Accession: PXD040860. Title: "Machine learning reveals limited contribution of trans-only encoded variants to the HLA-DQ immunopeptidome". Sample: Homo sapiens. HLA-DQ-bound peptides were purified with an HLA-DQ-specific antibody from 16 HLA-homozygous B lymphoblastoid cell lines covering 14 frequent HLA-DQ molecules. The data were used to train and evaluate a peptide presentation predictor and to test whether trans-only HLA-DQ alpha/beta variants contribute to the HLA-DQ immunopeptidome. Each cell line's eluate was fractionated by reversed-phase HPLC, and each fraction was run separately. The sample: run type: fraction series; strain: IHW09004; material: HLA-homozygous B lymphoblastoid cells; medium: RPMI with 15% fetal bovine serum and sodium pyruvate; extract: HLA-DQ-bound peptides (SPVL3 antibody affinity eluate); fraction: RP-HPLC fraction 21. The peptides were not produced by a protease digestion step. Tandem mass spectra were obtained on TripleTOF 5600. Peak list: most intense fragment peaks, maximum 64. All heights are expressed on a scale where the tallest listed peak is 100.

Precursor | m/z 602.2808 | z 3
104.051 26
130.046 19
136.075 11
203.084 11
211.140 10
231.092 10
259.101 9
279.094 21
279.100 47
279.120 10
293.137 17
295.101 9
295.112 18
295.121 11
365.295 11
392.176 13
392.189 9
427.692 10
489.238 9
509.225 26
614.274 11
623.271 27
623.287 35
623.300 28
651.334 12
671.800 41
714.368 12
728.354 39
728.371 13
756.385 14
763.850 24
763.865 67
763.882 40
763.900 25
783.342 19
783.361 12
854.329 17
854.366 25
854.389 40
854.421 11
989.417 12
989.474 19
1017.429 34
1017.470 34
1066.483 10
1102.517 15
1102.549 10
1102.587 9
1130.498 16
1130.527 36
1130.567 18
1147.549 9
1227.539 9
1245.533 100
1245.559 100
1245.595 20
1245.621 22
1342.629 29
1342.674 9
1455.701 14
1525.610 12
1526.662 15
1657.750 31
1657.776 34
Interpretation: SRHGSEEAYIDPIAME (confident)
Mods: none; Monoisotopic mass: 1803.8098 Da; Intensity explained: 44%; Backbone bonds with an ion: 9 of 15; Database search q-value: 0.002; Protein's organism: Homo sapiens; Neutral mass: 1803.821 Da
Peaks accounted for: 104.051 = imm. M, 136.075 = imm. Y, 203.084 = int(AM), 279.100 = y2, 392.176 = b7^2, 427.692 = b8^2, 489.238 = int(YIDP), 509.225 = b9^2, 614.274 = b11-H2O^2, 623.271 = b11^2, 671.800 = b12^2, 728.354 = b13^2, 763.865 = b14^2, 783.342 = b7, 854.366 = b8, 1017.429 = b9, 1130.527 = b10, 1227.539 = b11-H2O, 1245.559 = b11, 1342.629 = b12, 1455.701 = b13, 1657.776 = b15